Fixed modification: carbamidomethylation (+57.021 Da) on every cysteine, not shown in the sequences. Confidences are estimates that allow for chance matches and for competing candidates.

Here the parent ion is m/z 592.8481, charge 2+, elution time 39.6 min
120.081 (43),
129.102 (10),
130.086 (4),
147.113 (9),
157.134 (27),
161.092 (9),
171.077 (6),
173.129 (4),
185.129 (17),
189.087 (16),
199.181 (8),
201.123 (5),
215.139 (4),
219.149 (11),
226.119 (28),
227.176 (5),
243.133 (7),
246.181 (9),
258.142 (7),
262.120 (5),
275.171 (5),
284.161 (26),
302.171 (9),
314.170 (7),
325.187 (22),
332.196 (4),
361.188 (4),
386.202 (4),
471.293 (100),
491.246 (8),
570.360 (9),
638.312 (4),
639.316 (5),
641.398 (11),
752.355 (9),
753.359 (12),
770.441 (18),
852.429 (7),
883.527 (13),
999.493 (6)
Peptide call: TSILEAVPQVK
Confidence in the match: 0.99
Formula: C53H93N13O17; Precursor mass error: +0.3 ppm; Matched intensity: 66%; Bonds covered: 8 of 10; Residues whose order the peaks leave open: T1-S2, P8-Q9
Peak assignments: y1-H2O = 129.10 | y1-NH3 = 130.09 | y1 = 147.11 | a2 = 161.09 | b2-H2O = 171.08 | internal-SI-CO = 173.13 | b2 = 189.09 | internal-IL-CO = 199.18 | internal-SI = 201.12 | internal-LE-CO = 215.14 | internal-PQ = 226.12 | internal-IL = 227.18 | internal-LE = 243.13 | y2 = 246.18 | b3-H2O = 284.16 | b3 = 302.17 | internal-LEA = 314.17 | internal-VPQ = 325.19 | y4 = 471.29 | y5 = 570.36 | y6 = 641.40 | y7 = 770.44 | y8 = 883.53

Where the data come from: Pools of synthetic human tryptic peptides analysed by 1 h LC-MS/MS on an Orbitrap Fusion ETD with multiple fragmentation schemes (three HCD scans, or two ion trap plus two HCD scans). For these spectra the fragmentation method was HCD. Source: synthetic peptides.